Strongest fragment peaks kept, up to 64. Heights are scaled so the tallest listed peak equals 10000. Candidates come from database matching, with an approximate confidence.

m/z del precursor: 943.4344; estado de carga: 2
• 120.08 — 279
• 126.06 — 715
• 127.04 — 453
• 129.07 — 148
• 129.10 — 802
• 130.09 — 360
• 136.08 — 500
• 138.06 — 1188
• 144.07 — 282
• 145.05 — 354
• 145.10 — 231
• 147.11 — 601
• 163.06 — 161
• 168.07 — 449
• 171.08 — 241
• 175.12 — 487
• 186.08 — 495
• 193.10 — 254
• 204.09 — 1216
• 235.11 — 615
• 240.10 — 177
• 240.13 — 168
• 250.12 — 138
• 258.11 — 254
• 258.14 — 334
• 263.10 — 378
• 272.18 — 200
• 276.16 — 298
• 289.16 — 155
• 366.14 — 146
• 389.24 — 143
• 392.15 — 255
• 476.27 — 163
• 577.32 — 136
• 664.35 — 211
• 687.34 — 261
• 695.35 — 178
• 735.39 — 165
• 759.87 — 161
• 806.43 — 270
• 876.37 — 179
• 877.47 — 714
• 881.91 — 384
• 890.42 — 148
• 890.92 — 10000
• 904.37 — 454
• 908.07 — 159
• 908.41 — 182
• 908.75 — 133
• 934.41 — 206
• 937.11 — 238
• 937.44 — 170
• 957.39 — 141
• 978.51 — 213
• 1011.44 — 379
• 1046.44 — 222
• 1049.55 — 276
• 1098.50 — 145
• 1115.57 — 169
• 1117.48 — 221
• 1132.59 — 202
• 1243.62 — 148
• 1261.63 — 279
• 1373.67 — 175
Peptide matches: {"DFEQEMQTAAASTSLEK": "99%"}
Formula: C78H124N20O32S
Theoretical neutral mass: 1884.8411 Da
Share of listed intensity explained: 21%
Bond coverage: 12 of 16
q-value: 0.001
Protein's organism: Bombyx mori
Precursor neutral mass: 1884.854 Da
Cleavage: one end was not made by the enzyme
Order not shown by the fragments: D1-F2, Q4-Q7
Ions assigned:
120.08 immonium F
129.10 y(1)-H2O+
130.09 y(1)-NH3+
147.11 y(1)+
235.11 a(2)+
258.14 y(2)-H2O+
263.10 b(2)+
276.16 y(2)+
389.24 y(3)+
392.15 b(3)+
476.27 y(4)+
577.32 y(5)+
664.35 y(6)+
735.39 y(7)+
806.43 y(8)+
877.47 y(9)+
934.41 parent-H2O++
978.51 y(10)+

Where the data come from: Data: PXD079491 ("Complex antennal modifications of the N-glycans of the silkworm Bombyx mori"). Sample organism: Bombyx mori. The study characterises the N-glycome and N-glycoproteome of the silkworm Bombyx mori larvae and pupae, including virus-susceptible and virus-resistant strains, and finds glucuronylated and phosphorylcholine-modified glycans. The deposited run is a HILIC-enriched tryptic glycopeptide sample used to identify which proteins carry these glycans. Proteolytic enzyme: trypsin. How were the spectra acquired? On Q Exactive HF, using HCD.